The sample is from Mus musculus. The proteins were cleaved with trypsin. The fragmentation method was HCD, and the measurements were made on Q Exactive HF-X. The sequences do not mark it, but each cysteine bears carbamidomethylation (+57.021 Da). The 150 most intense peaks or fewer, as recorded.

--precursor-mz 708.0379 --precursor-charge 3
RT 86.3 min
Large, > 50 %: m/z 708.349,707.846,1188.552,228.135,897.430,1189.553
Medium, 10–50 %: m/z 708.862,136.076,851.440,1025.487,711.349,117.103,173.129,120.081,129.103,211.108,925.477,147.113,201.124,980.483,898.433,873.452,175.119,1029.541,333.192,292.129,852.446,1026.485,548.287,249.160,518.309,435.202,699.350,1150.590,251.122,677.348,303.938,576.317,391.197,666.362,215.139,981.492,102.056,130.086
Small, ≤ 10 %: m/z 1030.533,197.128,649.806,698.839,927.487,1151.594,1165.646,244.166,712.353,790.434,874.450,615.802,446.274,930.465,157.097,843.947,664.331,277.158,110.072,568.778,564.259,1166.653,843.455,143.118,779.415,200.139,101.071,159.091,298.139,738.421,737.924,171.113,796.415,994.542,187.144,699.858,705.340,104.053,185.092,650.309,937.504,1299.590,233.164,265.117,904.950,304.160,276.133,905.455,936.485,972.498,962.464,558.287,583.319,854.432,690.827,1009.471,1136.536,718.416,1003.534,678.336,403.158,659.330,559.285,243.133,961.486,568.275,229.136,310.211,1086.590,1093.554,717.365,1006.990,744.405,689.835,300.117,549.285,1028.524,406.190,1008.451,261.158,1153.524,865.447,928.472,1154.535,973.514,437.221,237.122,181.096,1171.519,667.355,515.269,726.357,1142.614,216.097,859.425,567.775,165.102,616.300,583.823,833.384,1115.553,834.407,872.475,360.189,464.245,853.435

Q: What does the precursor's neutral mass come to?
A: Neutral mass: 2121.092 Da; formula: (m/z − 1.00728) × 3.

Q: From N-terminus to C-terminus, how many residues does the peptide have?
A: 19 residues long.

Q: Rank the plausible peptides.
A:
1) LKGYNPAEVGLEGQGYLWK (secure)

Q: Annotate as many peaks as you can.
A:
* 101.071 = immonium Q
* 102.056 = immonium E
* 129.103 = y1-H2O
* 130.086 = y1-NH3
* 136.076 = immonium Y
* 147.113 = y1
* 159.091 = immonium W
* 333.192 = y2
* 446.274 = y3
* 515.269 = b10^2
* 576.317 = b5
* 666.362 = y5
* 744.405 = b7
* 834.407 = y7-NH3
* 851.440 = y7
* 852.446 = y7 isotope
* 873.452 = b8
* 874.450 = b8 isotope
* 980.483 = y8
* 981.492 = y8 isotope
* 1029.541 = b10
* 1142.614 = b11
* 1150.590 = y10
* 1151.594 = y10 isotope